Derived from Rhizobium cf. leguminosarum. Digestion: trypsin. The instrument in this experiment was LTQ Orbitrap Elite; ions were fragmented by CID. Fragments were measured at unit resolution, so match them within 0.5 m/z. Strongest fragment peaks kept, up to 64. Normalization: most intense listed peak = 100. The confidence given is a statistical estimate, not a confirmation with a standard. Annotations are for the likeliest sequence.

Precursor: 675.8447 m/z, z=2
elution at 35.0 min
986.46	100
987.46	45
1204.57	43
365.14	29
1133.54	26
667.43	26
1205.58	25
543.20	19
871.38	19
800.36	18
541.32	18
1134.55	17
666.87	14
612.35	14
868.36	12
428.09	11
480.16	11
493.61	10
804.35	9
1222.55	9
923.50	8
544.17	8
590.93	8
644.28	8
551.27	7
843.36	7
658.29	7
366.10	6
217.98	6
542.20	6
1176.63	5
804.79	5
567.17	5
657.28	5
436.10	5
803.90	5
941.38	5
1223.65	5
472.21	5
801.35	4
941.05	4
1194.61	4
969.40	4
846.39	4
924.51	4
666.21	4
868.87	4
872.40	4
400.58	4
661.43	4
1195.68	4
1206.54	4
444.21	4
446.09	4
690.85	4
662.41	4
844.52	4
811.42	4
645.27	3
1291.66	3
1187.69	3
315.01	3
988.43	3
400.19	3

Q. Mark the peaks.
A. 365.14 y3+ +FAK, 480.16 y4+ +D, 551.27 y5+ +A, 923.50 y8+ +LMQ, 1194.61 y11+ +AAE, 428.09 b4+, 541.32 b5+ +L, 800.36 b7+ +MQ, 871.38 b8+ +A, 986.46 b9+ +D, 1133.54 b10+ +F, 1204.57 b11+ +A, 969.40 b9-NH3+, 1187.69 b11-NH3+, 400.19 a4+, 666.87 prec-H2O++, 366.10 y3+ isotope, 542.20 b5+ isotope, 801.35 b7+ isotope, 872.40 b8+ isotope, 924.51 y8+ isotope, 987.46 b9+ isotope, 1134.55 b10+ isotope, 1195.68 y11+ isotope, 1205.58 b11+ isotope

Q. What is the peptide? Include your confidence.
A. RAAELMQADFAK (99%)

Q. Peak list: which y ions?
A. y3, y4, y5, y8 and y11.

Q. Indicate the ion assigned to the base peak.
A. m/z 986.46 is identified as b9+, representing the first 9 residues (RAAELMQAD), charge 1+.